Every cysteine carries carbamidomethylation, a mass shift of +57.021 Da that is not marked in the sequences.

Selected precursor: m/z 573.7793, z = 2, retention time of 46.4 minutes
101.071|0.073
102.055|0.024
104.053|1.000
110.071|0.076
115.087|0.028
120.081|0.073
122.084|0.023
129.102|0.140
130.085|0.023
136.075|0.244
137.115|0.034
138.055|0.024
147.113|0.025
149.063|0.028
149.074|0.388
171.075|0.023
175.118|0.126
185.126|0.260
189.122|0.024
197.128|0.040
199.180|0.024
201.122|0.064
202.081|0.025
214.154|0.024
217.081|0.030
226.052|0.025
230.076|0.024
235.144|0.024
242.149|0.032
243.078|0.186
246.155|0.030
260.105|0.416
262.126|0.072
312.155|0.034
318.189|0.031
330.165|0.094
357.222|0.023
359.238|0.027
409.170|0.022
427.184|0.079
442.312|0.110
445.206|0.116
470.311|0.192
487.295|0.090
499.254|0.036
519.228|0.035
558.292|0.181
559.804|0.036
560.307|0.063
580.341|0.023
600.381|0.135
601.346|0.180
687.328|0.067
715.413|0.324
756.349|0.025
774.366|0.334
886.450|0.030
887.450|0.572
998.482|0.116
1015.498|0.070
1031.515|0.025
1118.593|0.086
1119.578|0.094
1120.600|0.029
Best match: MQLSEIMER[Label:13C(6)15N(4)]
P(correct): 99%
Other contenders: n/a
Modifications: a heavy SILAC label on R9
Intensity explained: 54%
Protein: Nucleolar protein 14 (NOP14, P78316)
Position in protein: 817-825
Taxon: Homo sapiens
Observed mass: 1145.544 Da
Residues whose order the peaks leave open: M7-E8
Assigned peaks: 185.126 [y1+], 445.206 [y3+], 558.292 [y4+], 687.328 [y5+], 774.366 [y6+], 887.450 [y7+], 1015.498 [y8+], 260.105 [b2+], 756.349 [y6-H2O+], 998.482 [y8-NH3+], 499.254 [y8-H2O++], 243.078 [b2-NH3+], 201.122 [internal LS], 214.154 [internal QL-CO], 217.081 [internal SE], 242.149 [internal QL], 312.155 [internal LSE-H2O], 330.165 [internal LSE], 101.071 [immonium Q], 102.055 [immonium E], 104.053 [immonium M]

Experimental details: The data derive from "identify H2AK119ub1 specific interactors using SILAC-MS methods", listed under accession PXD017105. The biological material was derived from Homo sapiens. Experimental condition: strain: HEK293T; material: nuclear extract pull-down; extract: mononucleosome pull-down, in-gel digest; bait: H2AK119ub1 mononucleosome and unmodified H2A mononucleosome mixed. The protein sample was treated with trypsin for digestion. Measured on Q Exactive (HCD).